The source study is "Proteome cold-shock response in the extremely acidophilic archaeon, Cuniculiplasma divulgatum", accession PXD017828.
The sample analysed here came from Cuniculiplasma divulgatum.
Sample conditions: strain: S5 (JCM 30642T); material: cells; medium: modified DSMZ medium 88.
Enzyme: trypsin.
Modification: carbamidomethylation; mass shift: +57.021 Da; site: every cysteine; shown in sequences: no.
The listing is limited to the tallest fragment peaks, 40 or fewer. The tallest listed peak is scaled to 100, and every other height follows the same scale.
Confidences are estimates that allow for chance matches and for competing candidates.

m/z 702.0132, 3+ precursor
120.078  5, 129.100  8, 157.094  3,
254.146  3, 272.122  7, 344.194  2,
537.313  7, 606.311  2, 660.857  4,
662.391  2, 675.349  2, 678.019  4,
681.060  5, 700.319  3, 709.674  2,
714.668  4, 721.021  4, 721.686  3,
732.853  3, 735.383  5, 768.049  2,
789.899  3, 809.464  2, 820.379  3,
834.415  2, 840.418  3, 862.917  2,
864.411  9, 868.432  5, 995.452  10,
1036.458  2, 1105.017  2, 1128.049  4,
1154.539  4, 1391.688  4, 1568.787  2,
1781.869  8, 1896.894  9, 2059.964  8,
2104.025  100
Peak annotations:
129.100 a2
157.094 b2
272.122 b3
606.311 y5
732.853 y13++
864.411 y8
868.432 b9
995.452 y9
2104.025 parent
Peptide call: GVDPGTIIDQIMGNSSDKEK - highly likely, 90%
PTMs: none; Elemental formula: C87H146N24O34S; Cleavages seen: 7 of 19; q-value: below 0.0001; Order taken from the database: G1-V2, P4-I7, I8-D9, Q10-I11, G13-S15, S16-K20